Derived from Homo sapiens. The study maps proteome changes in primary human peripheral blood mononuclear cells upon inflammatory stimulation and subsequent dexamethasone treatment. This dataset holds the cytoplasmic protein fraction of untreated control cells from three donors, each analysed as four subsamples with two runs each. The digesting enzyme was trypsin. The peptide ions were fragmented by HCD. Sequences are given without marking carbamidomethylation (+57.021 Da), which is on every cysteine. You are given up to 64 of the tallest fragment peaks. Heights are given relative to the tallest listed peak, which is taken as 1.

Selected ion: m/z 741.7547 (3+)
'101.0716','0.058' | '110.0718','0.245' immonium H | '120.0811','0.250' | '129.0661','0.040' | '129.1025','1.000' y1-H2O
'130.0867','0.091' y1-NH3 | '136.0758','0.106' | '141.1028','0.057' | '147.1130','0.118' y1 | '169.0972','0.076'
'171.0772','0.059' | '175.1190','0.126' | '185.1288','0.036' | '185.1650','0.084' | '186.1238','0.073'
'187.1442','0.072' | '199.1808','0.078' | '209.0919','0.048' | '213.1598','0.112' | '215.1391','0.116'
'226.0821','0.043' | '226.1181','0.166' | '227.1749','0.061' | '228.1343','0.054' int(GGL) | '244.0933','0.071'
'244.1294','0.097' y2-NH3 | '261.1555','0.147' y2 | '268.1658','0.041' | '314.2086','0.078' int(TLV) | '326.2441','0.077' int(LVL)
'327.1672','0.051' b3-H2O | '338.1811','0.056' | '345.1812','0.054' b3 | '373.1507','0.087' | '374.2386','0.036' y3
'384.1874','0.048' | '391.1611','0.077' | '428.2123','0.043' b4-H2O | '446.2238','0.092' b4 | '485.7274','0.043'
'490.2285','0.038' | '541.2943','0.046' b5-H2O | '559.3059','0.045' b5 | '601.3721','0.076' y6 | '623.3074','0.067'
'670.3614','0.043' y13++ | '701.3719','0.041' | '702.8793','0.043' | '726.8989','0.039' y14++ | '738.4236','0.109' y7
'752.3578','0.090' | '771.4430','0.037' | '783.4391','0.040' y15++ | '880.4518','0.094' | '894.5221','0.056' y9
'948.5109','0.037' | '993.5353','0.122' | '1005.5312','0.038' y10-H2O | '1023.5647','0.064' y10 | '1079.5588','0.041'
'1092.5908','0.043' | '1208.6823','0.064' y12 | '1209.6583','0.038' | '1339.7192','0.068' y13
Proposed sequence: TDKTLVLLMGKEGVHGGLINK
Assignment confidence: almost certain
Molecular formula: C98H171N27O29S
Cleavages seen: 14 of 20
Source protein: Profilin-1 (PFN1, P07737)
Residues: 106-126